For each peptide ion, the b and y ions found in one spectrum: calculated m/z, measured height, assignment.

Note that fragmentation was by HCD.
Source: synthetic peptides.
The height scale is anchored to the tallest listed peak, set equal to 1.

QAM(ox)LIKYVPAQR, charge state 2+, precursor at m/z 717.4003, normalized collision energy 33
175.12 ... 0.180 y(1)
200.10 ... 0.130 b(2)
303.18 ... 0.026 y(2)
347.14 ... 0.268 b(3)
351.20 ... 0.055 b(6)^2
374.21 ... 0.065 y(3)
431.25 ... 0.061 y(7)^2
460.22 ... 0.180 b(4)
471.27 ... 0.625 y(4)
487.79 ... 0.012 y(8)^2
544.33 ... 0.014 y(9)^2
570.34 ... 0.274 y(5)
573.31 ... 0.048 b(5)
617.85 ... 0.122 y(10)^2
653.37 ... 0.084 y(11)^2
701.40 ... 0.014 b(6)
733.40 ... 0.813 y(6)
861.49 ... 1.000 y(7)
864.46 ... 0.021 b(7)
963.53 ... 0.032 b(8)
974.58 ... 0.448 y(8)
1087.66 ... 0.200 y(9)
1234.70 ... 0.025 y(10)

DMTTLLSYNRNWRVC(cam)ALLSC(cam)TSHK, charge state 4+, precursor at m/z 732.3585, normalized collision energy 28
147.11 ... 0.076 y(1)
247.07 ... 0.163 b(2)
284.17 ... 0.021 y(2)
348.12 ... 0.062 b(3)
360.16 ... 0.025 y(6)^2
472.25 ... 0.025 y(4)
632.28 ... 0.034 y(5)
716.36 ... 0.026 y(12)^2
719.31 ... 0.129 y(6)
722.35 ... 0.048 y(17)^3
751.37 ... 0.198 y(18)^3
789.06 ... 0.344 y(19)^3
826.75 ... 0.240 y(20)^3
832.40 ... 0.054 y(7)
860.44 ... 0.519 y(21)^3
894.12 ... 1.000 y(22)^3
991.47 ... 0.053 b(16)^2
1048.01 ... 0.108 b(17)^2
1104.56 ... 0.038 b(18)^2

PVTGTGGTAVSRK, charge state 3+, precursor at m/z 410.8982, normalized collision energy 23
147.11 ... 0.007 y(1)
195.63 ... 0.002 y(3)^2
197.13 ... 0.201 b(2)
245.16 ... 0.039 y(4)^2
280.68 ... 0.075 y(5)^2
298.18 ... 0.027 b(3)
303.21 ... 0.008 y(2)
331.20 ... 0.040 y(6)^2
355.20 ... 0.006 b(4)
359.71 ... 0.019 y(7)^2
388.22 ... 0.028 y(8)^2
390.25 ... 0.105 y(3)
438.75 ... 0.036 y(9)^2
456.25 ... 0.008 b(5)
467.26 ... 0.107 y(10)^2
489.31 ... 0.130 y(4)
513.27 ... 0.007 b(6)
517.78 ... 1.000 y(11)^2
542.79 ... 0.010 b(12)^2
560.35 ... 0.080 y(5)
567.32 ... 0.197 y(12)^2
570.29 ... 0.022 b(7)
661.40 ... 0.011 y(6)
671.34 ... 0.021 b(8)
718.42 ... 0.006 y(7)
742.37 ... 0.016 b(9)
775.44 ... 0.011 y(8)
876.49 ... 0.003 y(9)
933.51 ... 0.003 y(10)